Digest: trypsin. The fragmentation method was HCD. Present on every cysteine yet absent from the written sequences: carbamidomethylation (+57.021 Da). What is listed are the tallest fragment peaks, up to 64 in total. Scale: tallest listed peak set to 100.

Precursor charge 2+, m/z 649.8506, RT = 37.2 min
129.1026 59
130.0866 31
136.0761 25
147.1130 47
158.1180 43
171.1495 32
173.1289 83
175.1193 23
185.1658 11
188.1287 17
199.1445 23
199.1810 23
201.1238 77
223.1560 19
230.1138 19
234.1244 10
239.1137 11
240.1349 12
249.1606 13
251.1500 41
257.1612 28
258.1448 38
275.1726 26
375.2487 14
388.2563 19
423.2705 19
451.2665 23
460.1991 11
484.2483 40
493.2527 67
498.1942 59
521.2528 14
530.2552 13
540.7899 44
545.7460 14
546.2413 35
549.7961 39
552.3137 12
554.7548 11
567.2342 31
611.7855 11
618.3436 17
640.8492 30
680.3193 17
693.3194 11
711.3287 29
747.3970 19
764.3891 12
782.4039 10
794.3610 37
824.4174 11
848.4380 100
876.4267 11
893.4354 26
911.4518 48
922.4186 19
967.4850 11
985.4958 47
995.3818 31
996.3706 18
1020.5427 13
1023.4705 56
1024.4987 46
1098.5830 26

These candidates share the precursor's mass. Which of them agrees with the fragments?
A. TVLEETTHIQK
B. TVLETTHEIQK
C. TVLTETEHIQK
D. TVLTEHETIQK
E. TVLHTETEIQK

Candidate E, TVLHTETEIQK. Matches among the b and y ions: 9 for A, 10 for B, 9 for C, 10 for D and 15 for E.

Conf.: 99%
Identified fragments:
ion	m/z
y1	147.11
y2	275.17
y3	388.26
y5	618.34
y6	747.40
y7	848.44
y8	985.50
y8^2	493.25
y9	1098.58
y9^2	549.80
b2	201.12
b4	451.27
b5	552.31
b7	782.40
b8	911.45
y1-H2O	129.10
y1-NH3	130.09
y2-H2O	257.16
y2-NH3	258.14
y8-H2O	967.49
y8-H2O^2	484.25
y9-H2O^2	540.79
b7-H2O	764.39
b8-H2O	893.44
a2	173.13
a4	423.27
parent-H2O^2	640.85
int. LH-CO	223.16
int. HT	239.11
int. LH	251.15